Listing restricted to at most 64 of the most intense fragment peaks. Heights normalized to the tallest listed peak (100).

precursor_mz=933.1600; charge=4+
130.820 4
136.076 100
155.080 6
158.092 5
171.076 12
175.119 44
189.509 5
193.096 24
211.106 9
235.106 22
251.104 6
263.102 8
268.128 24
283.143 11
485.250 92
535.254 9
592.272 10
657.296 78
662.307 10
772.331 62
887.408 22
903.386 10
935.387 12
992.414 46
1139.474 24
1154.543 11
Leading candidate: unknown
Precursor neutral mass: 3728.611 Da

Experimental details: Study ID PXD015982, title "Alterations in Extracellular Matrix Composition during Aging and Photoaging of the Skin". Sample organism: Homo sapiens. Sample details: material: skin, forearm (sun-exposed); extract: insoluble ECM fraction (CNBr digest). Proteins were cut into peptides with trypsin. The instrument used was LTQ Orbitrap Velos.